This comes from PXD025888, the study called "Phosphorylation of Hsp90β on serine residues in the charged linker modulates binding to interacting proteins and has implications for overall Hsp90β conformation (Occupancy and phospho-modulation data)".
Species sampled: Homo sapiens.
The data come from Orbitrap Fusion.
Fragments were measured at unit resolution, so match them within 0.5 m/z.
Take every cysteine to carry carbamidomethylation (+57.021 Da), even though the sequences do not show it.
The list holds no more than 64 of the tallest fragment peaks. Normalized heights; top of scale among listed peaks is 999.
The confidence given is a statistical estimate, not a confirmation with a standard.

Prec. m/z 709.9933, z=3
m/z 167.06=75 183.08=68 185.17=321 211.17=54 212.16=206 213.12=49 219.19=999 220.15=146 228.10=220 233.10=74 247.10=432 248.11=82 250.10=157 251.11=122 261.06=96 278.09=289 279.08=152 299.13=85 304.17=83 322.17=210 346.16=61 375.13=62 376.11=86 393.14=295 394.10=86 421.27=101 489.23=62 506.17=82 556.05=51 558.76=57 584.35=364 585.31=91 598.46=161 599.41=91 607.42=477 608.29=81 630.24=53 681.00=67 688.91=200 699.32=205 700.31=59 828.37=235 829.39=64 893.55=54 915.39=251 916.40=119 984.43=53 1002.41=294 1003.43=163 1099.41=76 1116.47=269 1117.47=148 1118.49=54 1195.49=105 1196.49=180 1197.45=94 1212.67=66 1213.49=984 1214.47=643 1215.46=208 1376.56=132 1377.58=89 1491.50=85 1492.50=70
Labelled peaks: y_1 +R[Label:13C(6)15N(4)] (185.17), y_2 +H (322.17), y_3 +V (421.27), y_3²⁺ (211.17), y_4 +Y (584.35), y_5 +D (699.32), y_6 +E (828.37), y_8 +SS (1002.41), y_9 +N (1116.47), y_9²⁺ (558.76), y_11 +YP (1376.56), y_11²⁺ (688.91), y_12 +D (1491.50), b_2 +FV (247.10), y_1-H2O (167.06), y_2-H2O (304.17), y_9-NH3 (1099.41), a_2 (219.19), b_10-H2O²⁺ or y_10-H2O²⁺ (598.46), y_10²⁺ or b_10²⁺ (607.42), y_7 or b_7 (915.39), b_10-H2O or y_10-H2O (1195.49), y_10-NH3 or b_10-NH3 (1196.49), y_10 or b_10 (1213.49), y_4 iso1 (585.31), y_5 iso1 (700.31), y_6 iso1 (829.39), y_8 iso1 (1003.43), y_9 iso1 (1117.47), y_11 iso1 (1377.58), y_12 iso1 (1492.50)
Possible sequences:
#1 FVINYDYPNSSEDYVHR[Label:13C(6)15N(4)] - almost certain, 99%
PTMs: a heavy SILAC label on R17 | Molecular formula: C90[13C]6H132N20[15N]4O31 | Bonds covered: 11 of 16 | From protein: Probable ATP-dependent RNA helicase DDX17 (DDX17, Q92841) | Protein positions: 489-505 | Organism: Homo sapiens | Stretches of unproven order: F1-V2, I3-Y5, Y7-P8